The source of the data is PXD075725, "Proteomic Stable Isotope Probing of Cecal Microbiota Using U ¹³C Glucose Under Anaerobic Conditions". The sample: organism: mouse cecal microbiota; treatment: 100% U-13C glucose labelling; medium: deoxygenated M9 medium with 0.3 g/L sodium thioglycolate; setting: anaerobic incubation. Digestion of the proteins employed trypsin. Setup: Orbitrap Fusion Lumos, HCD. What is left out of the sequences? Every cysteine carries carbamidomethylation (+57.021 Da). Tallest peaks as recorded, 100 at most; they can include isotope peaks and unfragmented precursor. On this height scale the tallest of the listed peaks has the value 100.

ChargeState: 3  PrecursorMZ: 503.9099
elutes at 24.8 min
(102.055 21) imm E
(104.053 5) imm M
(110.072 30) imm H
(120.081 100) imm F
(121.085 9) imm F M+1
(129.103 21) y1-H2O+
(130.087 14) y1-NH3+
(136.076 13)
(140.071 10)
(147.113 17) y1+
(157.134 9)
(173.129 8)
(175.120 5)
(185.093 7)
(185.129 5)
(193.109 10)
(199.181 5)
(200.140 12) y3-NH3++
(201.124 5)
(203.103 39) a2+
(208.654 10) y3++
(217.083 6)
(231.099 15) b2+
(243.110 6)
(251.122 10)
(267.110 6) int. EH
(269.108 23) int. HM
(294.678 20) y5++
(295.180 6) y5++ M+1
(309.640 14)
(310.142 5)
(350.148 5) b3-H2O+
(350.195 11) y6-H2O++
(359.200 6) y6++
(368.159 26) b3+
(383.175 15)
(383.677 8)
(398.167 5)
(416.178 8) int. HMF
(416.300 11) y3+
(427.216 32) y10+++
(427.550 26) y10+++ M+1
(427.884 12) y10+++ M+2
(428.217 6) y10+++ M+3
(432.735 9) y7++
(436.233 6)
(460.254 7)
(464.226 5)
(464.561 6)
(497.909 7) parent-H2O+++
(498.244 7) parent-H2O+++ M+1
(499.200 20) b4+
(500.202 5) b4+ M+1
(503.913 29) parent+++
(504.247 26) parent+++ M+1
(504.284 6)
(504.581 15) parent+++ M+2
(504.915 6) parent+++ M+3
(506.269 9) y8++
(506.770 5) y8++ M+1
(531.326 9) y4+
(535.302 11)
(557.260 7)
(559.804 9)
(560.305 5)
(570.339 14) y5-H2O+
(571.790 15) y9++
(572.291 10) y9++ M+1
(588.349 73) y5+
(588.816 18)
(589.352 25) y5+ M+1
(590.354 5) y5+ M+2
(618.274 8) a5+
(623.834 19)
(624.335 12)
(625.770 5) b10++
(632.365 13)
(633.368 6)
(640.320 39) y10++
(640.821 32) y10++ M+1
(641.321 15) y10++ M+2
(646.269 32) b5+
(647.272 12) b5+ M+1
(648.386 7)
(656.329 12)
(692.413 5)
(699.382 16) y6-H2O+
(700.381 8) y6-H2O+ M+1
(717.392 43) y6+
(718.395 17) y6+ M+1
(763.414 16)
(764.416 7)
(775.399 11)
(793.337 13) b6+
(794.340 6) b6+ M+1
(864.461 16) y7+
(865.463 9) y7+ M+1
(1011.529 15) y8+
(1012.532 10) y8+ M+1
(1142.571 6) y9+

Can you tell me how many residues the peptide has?
The peptide is 12 residues long.

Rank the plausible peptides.
1) TEHMFFEGDRIK - 99%